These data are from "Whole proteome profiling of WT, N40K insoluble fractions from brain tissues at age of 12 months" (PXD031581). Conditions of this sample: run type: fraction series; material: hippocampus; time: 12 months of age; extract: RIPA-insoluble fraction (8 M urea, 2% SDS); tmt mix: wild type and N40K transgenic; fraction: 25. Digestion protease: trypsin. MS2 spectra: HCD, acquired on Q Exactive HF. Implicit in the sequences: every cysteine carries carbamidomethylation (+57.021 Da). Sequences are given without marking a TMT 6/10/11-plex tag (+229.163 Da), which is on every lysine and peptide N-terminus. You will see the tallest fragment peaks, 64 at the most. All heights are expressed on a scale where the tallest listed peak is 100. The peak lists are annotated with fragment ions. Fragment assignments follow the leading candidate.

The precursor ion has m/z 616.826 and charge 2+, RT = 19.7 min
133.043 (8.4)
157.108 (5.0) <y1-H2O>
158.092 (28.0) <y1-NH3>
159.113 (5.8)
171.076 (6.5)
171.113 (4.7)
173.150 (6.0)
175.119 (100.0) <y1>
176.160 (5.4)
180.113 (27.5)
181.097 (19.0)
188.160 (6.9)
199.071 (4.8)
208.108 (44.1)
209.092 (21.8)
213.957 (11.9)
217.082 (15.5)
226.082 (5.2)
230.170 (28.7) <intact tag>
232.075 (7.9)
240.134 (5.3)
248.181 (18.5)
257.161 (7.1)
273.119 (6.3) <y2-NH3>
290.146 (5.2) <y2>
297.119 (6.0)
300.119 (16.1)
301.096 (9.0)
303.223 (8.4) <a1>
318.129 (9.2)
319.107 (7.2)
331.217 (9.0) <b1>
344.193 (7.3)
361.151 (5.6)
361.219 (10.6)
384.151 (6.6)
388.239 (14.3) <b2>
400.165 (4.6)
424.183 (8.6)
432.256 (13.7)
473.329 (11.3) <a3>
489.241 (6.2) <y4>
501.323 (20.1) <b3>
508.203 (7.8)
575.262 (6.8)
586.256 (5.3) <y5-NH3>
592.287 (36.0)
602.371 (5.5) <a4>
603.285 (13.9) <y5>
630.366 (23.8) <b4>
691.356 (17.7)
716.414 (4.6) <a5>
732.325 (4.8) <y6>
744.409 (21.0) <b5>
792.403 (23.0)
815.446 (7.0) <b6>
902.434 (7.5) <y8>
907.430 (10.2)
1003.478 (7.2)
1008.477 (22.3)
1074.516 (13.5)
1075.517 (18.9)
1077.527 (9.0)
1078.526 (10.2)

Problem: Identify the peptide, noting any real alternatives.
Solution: TGLENAQDR (secure)

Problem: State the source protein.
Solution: E3 SUMO-protein ligase RanBP2 (Ranbp2, Q9ERU9), residues 1394 to 1402.

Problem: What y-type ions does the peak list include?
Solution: y1, y2, y4, y5, y6 and y8.

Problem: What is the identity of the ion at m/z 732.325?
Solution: m/z 732.325 represents y6, namely the last 6 residues (ENAQDR), charge 1+.